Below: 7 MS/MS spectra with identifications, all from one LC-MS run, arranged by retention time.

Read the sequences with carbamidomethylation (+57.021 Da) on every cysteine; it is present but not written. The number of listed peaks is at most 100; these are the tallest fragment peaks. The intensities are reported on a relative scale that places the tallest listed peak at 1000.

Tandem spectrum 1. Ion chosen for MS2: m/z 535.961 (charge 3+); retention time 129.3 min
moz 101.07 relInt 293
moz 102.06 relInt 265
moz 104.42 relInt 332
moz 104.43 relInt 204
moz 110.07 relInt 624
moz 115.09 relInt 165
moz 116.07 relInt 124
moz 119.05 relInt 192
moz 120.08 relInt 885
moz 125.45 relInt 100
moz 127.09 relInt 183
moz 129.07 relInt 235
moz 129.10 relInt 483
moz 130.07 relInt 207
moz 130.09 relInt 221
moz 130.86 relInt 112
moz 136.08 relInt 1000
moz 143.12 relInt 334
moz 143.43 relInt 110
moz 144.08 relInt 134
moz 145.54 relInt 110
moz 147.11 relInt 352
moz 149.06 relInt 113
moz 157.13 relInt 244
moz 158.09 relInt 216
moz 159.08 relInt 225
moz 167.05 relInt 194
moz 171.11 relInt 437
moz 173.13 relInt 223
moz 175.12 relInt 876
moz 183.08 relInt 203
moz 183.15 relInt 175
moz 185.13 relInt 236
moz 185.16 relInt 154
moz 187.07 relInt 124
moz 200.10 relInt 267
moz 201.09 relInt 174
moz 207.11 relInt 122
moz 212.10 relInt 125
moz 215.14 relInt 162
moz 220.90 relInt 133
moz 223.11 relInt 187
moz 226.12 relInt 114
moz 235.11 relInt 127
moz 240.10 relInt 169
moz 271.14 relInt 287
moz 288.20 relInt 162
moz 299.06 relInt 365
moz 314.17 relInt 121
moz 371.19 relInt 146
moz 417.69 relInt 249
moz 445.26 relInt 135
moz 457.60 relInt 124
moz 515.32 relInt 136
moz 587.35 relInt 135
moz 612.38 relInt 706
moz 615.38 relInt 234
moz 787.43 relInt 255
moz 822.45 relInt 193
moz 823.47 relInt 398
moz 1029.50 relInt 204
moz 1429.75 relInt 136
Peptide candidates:
1. AQALEQAAGGPPGAVLR, fairly high, 90%
Matched intensity: 26% | Bonds covered: 6 of 16 | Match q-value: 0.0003
Assignments: immonium Q = 101.07, immonium E = 102.06, y1-NH3 = 158.09, y1 = 175.12, b2-NH3 = 183.08, b2 = 200.10, int GGP = 212.10, int PGA = 226.12, b3 = 271.14, y2 = 288.20, int LEQ = 371.19, y6 = 612.38, y9 = 823.47

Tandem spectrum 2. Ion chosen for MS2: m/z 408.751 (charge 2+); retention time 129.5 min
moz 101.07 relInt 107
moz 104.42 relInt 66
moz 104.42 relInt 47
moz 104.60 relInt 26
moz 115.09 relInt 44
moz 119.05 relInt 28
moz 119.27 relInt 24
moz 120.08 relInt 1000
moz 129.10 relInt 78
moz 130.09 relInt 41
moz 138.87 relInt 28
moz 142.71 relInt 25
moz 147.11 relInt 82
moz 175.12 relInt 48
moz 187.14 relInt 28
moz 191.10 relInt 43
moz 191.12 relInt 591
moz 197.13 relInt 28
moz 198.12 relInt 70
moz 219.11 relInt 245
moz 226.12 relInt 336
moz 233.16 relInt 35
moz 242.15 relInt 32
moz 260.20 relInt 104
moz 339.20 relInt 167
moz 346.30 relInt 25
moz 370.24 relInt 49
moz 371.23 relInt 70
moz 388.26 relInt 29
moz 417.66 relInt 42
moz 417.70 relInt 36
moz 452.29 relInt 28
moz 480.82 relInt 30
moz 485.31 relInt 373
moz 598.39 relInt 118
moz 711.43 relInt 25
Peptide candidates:
1. AFLPQLK, high, 99%
Matched intensity: 85% | Bonds covered: 5 of 6 | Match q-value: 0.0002
Assignments: immonium Q = 101.07, immonium F = 120.08, y1-H2O = 129.10, y1-NH3 = 130.09, y1 = 147.11, a2 = 191.12, int PQ-CO = 198.12, b2 = 219.11, int PQ = 226.12, int QL = 242.15, y2 = 260.20, int LPQ = 339.20, y3-H2O = 370.24, y3-NH3 = 371.23, y3 = 388.26, int LPQL = 452.29, y4 = 485.31, y5 = 598.39

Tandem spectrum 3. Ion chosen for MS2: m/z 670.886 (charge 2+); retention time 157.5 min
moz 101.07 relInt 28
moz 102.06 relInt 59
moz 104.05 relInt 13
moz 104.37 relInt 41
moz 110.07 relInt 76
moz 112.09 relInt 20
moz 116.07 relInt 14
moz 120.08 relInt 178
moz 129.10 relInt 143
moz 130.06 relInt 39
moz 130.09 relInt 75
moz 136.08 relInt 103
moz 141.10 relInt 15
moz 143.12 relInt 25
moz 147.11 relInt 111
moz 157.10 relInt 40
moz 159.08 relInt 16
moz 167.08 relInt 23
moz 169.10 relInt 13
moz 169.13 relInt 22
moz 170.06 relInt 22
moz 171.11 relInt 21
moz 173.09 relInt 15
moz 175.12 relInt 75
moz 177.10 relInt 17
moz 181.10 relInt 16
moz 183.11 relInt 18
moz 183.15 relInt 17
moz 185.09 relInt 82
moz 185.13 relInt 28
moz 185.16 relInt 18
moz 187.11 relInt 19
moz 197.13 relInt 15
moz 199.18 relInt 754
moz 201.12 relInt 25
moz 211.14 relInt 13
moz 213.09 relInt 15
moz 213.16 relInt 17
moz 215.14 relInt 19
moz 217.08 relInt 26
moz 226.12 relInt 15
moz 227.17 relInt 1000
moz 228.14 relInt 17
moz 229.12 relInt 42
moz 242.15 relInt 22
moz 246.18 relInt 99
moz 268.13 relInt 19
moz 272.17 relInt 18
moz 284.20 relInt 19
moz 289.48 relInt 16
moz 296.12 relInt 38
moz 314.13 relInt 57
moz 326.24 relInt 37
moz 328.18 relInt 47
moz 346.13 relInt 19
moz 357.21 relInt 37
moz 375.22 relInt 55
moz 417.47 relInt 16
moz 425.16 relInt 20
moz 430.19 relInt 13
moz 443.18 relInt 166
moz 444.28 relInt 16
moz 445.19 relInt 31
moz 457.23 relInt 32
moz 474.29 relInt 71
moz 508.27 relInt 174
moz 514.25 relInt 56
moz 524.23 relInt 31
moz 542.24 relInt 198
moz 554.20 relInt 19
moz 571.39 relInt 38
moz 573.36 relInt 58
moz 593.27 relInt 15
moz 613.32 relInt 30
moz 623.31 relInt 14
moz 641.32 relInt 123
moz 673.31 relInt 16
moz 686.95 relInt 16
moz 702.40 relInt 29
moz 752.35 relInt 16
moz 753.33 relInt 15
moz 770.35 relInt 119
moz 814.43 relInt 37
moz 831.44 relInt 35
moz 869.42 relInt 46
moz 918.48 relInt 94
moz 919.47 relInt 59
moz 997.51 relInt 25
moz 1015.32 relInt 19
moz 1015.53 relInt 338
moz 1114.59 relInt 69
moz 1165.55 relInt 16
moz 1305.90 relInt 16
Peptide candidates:
1. ILVPSEEVVEVK, high, 99%
Matched intensity: 72% | Bonds covered: 10 of 11 | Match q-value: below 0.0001
Assignments: immonium E = 102.06, y1-H2O = 129.10, y1-NH3 = 130.09, y1 = 147.11, int PS-CO = 157.10, int PS-H2O = 167.08, int VP-CO = 169.13, int PS = 185.09, int LV-CO = 185.16, int VP = 197.13, a2 = 199.18, int EV-CO = 201.12, int LV = 213.16, int SE = 217.08, b2 = 227.17, int EV = 229.12, y2 = 246.18, int PSE-H2O = 296.12, int PSE = 314.13, b3 = 326.24, int EVV = 328.18, int SEE = 346.13, y3-H2O = 357.21, y3 = 375.22, int PSEE = 443.18, int SEEV = 445.19, int EEVV = 457.23, y4 = 474.29, y9^2+ = 508.27, int PSEEV = 542.24, y5 = 573.36, int PSEEVV = 641.32, y6 = 702.40, y7 = 831.44, y8 = 918.48, y9-H2O = 997.51, y9 = 1015.53, y10 = 1114.59

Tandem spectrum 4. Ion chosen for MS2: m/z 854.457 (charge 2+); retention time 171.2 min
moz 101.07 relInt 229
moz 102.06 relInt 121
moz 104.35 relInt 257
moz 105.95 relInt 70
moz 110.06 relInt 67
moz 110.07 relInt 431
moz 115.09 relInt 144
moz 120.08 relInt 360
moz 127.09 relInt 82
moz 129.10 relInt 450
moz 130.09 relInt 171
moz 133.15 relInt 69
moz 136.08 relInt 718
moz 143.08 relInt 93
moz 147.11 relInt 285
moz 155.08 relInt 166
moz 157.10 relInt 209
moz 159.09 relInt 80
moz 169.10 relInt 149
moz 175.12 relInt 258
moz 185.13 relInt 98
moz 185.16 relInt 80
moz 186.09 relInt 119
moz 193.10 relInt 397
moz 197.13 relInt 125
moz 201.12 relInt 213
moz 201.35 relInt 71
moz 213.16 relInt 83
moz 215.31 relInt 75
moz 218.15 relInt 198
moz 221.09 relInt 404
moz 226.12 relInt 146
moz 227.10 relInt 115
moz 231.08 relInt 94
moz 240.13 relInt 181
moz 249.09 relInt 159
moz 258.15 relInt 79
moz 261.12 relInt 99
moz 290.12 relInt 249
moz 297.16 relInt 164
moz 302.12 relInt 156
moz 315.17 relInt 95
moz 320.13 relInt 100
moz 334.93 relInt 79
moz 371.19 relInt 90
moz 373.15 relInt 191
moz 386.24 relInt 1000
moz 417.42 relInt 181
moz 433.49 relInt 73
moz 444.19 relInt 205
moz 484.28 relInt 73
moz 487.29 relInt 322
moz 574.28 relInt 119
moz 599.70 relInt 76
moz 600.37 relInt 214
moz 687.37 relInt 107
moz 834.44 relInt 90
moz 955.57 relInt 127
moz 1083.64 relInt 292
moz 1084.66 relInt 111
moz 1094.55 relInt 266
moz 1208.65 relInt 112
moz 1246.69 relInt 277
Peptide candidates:
1. AAM(+15.99)TAYGAELILTPAAK, high, 99%
Matched intensity: 50% | Bonds covered: 10 of 16 | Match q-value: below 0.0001
Assignments: immonium E = 102.06, a2 = 115.09, y1-H2O = 129.10, y1-NH3 = 130.09, immonium Y = 136.08, b2 = 143.08, y1 = 147.11, y2-NH3 = 201.12, y2 = 218.15, b3-CH4SO = 226.12, int PAA = 240.13, b3 = 290.12, int AM(+15.99)T-H2O = 302.12, int AM(+15.99)T = 320.13, int GAEL = 371.19, b4-H2O = 373.15, y4 = 386.24, b5-H2O = 444.19, y5 = 487.29, y6 = 600.37, y9 = 955.57, y11 = 1083.64, y12 = 1246.69

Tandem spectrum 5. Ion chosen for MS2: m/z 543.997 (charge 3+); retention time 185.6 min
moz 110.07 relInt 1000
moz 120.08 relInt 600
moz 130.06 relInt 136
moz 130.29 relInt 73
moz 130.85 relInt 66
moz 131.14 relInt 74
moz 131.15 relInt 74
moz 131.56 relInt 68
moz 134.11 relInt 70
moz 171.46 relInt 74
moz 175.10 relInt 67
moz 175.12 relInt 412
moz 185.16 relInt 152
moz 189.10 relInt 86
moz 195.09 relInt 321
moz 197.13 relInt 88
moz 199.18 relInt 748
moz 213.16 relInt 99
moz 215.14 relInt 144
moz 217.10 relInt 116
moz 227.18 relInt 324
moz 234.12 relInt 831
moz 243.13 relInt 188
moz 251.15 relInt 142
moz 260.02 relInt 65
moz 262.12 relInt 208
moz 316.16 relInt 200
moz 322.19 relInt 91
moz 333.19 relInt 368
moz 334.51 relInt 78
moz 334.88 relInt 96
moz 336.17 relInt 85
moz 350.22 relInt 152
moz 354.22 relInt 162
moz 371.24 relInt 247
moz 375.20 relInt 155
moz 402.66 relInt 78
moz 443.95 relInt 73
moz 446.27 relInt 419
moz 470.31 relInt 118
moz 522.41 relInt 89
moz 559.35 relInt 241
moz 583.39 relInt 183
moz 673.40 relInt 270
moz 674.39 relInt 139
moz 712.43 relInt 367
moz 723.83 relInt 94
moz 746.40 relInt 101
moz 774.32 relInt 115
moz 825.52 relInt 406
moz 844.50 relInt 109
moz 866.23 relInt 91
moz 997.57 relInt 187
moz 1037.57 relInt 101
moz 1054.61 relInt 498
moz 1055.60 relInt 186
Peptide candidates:
1. ILVLHGPNLNLLGTR, high, 99%
Matched intensity: 49% | Bonds covered: 9 of 14 | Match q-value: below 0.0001
Assignments: immonium H = 110.07, y1 = 175.12, int LV-CO = 185.16, int HG = 195.09, a2 = 199.18, int LV = 213.16, b2 = 227.18, int LH = 251.15, y3-NH3 = 316.16, y3 = 333.19, int VLH = 350.22, y4 = 446.27, y5 = 559.35, y6 = 673.40, b8 = 844.50, y9 = 997.57, y10-NH3 = 1037.57, y10 = 1054.61
Likely interfering peptide: NFLEIVPVR, charge 2, m/z 543.82; its peaks: b2 = 262.12, y3 = 371.24, b3 = 375.20, y4 = 470.31, y5 = 583.39, y6 = 712.43, y7 = 825.52

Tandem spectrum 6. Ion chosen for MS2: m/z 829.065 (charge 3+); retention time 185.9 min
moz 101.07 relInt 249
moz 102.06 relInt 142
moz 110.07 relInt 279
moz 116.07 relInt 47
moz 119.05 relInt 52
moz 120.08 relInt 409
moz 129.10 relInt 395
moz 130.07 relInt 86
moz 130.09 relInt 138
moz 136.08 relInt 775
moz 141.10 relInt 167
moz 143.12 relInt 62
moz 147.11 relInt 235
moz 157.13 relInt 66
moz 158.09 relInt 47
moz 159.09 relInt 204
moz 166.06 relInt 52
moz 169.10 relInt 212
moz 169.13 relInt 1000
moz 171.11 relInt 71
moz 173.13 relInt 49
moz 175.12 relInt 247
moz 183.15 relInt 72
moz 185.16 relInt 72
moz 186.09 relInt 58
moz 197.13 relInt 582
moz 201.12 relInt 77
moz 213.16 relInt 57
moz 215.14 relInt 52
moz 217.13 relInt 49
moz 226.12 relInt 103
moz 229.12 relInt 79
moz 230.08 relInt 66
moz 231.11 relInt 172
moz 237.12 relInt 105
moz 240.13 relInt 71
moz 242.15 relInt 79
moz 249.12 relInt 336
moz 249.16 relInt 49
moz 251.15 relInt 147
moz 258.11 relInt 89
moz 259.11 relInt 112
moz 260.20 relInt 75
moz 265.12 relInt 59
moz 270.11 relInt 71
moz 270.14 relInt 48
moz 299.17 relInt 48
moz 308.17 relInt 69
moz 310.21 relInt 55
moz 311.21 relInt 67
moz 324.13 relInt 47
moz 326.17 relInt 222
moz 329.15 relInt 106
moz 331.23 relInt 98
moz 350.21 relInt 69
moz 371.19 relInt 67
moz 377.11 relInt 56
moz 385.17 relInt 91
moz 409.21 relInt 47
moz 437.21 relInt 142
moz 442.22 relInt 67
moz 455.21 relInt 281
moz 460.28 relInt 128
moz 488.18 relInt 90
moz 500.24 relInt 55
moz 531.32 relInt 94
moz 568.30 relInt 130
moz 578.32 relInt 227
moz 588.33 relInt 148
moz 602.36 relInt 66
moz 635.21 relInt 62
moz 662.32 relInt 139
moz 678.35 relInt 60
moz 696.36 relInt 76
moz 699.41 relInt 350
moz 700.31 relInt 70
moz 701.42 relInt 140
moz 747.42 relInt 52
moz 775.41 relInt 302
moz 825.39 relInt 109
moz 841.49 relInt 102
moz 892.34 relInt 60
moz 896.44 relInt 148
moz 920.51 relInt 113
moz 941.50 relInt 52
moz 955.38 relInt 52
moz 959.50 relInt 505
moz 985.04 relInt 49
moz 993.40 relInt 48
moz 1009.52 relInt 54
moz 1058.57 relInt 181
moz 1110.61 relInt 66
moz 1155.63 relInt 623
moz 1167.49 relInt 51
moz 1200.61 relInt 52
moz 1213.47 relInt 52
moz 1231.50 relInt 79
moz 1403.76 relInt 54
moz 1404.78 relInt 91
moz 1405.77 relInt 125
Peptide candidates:
1. EFGGDM(+15.99)KETYGVPVEEIQEAIK, fairly high, 90%
Matched intensity: 45% | Bonds covered: 10 of 21 | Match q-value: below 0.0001
Assignments: immonium Q = 101.07, a1 = 102.06, immonium F = 120.08, y1-H2O = 129.10, y1-NH3 = 130.09, immonium Y = 136.08, y1 = 147.11, int GGD = 230.08, a2 = 249.12, y2 = 260.20, int PVE = 326.17, int QEA = 329.15, y3 = 331.23, int EIQ = 371.19, int GGDM(+15.99) = 377.11, int PVEE = 455.21, y4 = 460.28, b5-H2O = 488.18, int EEIQ = 500.24, int PVEEI = 568.30, y10^2+ = 578.32, y5 = 588.33, b6-H2O = 635.21, int PVEEIQ = 696.36, y6 = 701.42, b8-H2O = 892.34, y8-H2O = 941.50, y8 = 959.50, b9-H2O = 993.40, y9 = 1058.57, y10 = 1155.63, b11 = 1231.50

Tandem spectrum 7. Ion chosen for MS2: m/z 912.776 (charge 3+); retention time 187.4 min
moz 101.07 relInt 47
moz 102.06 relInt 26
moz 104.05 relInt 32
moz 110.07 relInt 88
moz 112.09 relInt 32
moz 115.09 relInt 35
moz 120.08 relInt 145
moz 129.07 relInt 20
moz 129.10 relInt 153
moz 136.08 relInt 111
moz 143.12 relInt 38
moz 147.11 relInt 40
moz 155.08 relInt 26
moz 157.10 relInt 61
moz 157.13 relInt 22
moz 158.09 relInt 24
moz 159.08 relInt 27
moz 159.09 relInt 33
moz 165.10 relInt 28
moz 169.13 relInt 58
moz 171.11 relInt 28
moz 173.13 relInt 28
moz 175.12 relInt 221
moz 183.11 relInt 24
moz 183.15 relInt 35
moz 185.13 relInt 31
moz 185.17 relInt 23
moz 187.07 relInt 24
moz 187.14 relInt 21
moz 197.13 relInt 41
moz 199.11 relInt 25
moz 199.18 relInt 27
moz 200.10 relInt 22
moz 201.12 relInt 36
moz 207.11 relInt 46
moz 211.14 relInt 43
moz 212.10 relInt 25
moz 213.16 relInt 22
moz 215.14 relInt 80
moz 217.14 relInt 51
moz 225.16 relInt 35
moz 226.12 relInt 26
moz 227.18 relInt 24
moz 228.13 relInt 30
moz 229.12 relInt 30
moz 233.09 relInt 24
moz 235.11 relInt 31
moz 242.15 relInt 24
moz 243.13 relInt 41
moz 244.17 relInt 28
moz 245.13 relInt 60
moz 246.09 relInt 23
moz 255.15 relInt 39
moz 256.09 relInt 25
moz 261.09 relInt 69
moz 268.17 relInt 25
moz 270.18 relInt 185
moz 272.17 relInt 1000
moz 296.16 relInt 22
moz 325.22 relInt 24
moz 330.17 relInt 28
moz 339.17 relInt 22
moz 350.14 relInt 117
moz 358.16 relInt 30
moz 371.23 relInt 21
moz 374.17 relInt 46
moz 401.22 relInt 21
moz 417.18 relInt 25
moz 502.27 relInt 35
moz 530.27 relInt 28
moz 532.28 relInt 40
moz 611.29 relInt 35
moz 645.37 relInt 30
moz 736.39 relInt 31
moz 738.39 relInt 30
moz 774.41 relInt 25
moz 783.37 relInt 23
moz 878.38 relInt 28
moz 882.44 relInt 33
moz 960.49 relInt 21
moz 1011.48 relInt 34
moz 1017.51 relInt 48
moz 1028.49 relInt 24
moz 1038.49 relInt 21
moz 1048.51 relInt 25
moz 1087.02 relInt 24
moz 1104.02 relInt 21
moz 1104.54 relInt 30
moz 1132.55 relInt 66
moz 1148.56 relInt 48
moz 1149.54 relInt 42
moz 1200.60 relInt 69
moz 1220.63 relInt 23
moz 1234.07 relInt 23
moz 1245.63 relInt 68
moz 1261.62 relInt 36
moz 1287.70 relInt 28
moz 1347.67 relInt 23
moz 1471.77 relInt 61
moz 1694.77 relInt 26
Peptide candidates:
1. GVIMELEDCAFPLLHEVTAHSDPR, high, 99%
Matched intensity: 62% | Bonds covered: 13 of 23 | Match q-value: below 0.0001
Assignments: immonium E = 102.06, immonium M = 104.05, immonium H = 110.07, immonium R-NH3 = 112.09, immonium F = 120.08, a2 = 129.10, b2 = 157.10, y1-NH3 = 158.09, int VT-CO = 173.13, y1 = 175.12, int VT-H2O = 183.11, int PL-CO = 183.15, int VI-CO = 185.17, int LL-CO = 199.18, int VT = 201.12, int PL = 211.14, int VI = 213.16, int EL-CO = 215.14, int IM-CO = 217.14, int LL = 227.18, int EV = 229.12, int ME-CO = 233.09, int EL = 243.13, int IM = 245.13, y2-NH3 = 255.15, int ME = 261.09, b3 = 270.18, y2 = 272.17, int EVT = 330.17, int LED = 358.16, int IME = 374.17, b4 = 401.22, b5 = 530.27, y5 = 611.29, y13^2+ = 736.39, y7 = 783.37, y8 = 882.44, y9 = 1011.48, y18-H2O^2+ = 1038.49, y19^2+ = 1104.02, y10 = 1148.56, y21^2+ = 1234.07, y11 = 1261.62, y13 = 1471.77

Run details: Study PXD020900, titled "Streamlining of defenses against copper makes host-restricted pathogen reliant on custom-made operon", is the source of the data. Species: Bordetella bronchiseptica. Proteolysis was carried out with trypsin. The measurements were made on Q Exactive.